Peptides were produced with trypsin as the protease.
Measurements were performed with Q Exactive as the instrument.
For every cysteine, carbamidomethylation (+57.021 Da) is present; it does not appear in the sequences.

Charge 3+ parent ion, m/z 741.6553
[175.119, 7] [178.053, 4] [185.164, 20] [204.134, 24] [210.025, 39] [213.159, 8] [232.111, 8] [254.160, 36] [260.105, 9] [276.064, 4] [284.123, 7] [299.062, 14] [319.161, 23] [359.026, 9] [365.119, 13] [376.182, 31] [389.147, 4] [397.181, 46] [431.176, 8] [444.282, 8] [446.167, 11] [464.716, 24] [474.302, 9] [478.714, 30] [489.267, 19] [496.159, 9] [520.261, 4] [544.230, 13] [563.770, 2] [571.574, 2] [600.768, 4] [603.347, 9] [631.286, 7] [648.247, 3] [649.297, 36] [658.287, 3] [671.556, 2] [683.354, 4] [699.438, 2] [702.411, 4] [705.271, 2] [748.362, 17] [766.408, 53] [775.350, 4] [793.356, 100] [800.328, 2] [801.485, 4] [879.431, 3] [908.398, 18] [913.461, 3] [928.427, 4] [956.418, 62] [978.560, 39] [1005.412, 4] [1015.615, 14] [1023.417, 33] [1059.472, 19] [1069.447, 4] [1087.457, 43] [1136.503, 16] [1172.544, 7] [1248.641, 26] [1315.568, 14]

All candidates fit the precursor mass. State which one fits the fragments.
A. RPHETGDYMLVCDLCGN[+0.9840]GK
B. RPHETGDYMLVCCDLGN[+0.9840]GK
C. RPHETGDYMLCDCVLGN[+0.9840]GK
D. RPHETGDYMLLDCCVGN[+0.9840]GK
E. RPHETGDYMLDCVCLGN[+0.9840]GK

E, sequence RPHETGDYMLDCVCLGN[+0.9840]GK.

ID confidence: 98%
Labelled peaks: {"204.134": "y2", "319.161": "y3", "376.182": "y4", "489.267": "y5", "649.297": "y6", "748.362": "y7", "908.398": "y8", "1023.417": "y9", "1136.503": "y10", "254.160": "b2", "520.261": "b4", "793.356": "b7", "397.181": "b7²⁺", "956.418": "b8", "478.714": "b8²⁺", "1087.457": "b9", "544.230": "b9²⁺", "600.768": "b10²⁺", "1315.568": "b11", "658.287": "b11²⁺", "1005.412": "y9-H2O", "775.350": "b7-H2O", "1069.447": "b9-H2O", "928.427": "a8", "232.111": "CV-CO internal", "260.105": "CV internal", "276.064": "DC internal", "389.147": "LDC internal", "446.167": "CLGN[+0.9840] internal"}